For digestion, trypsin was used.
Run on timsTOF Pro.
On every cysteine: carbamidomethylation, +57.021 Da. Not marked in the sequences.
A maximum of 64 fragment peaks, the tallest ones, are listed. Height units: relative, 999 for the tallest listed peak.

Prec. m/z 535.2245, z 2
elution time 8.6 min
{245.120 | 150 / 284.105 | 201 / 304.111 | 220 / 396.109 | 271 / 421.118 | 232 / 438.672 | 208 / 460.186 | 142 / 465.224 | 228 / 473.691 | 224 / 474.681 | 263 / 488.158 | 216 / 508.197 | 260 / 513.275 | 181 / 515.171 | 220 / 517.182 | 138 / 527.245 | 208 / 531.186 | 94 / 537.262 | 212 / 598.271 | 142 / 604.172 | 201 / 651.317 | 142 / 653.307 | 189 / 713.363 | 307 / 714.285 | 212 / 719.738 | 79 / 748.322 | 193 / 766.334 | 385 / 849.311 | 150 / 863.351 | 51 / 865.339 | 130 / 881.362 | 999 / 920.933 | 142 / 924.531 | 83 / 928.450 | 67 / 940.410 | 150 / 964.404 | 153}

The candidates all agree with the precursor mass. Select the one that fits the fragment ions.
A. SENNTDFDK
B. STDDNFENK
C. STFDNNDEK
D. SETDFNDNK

B, namely STDDNFENK.

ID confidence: very strong, 99%
Ions assigned:
537.262	y4
651.317	y5
766.334	y6
881.362	y7
304.111	b3
748.322	y6-H2O
863.351	y7-H2O
964.404	y8-H2O
515.171	b5-H2O